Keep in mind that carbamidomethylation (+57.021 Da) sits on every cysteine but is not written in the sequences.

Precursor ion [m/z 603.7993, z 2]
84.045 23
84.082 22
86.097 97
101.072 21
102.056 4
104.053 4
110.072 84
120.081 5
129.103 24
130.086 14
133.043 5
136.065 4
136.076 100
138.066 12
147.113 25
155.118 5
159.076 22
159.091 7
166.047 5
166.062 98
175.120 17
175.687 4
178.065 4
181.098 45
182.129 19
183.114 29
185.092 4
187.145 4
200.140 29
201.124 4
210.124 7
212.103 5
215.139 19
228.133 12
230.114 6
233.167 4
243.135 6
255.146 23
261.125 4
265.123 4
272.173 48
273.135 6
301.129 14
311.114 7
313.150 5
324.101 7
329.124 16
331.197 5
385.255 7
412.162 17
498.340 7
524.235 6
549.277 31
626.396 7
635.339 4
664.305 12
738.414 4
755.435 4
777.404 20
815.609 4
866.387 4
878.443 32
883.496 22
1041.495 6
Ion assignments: {"y1": 175.120, "y2": 272.173, "y3": 385.255, "y4": 498.340, "y5": 626.396, "y6": 755.435, "y7": 883.496, "b2": 324.101, "y2-NH3": 255.146, "y6-NH3": 738.414, "E-H2O immonium": 84.045, "L/I immonium": 86.097, "Q immonium": 101.072, "E immonium": 102.056, "C(cam) immonium": 133.043, "Y immonium": 136.076}
Call: YCQEQLLPR, probability 0.99
Chemical formula: C52H83N15O16S | Error: -1.9 ppm | Bonds covered: 7 of 8 | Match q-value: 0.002 | Protein: glutaryl-CoA dehydrogenase (ETF) (SMACR_08739, A0A8S9A4F0) | Measured neutral mass: 1205.584 Da

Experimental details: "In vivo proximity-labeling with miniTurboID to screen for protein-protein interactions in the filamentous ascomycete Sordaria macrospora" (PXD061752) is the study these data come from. Species sampled: Sordaria macrospora. Recorded for this sample: material: mycelium, biotin affinity-enriched proteins; medium: Biomalt maize medium. Digestion: trypsin. The instrument in this experiment was Q Exactive HF. The peak lists were processed by MaxQuant, which moves fragments of known charge to their 1+ m/z.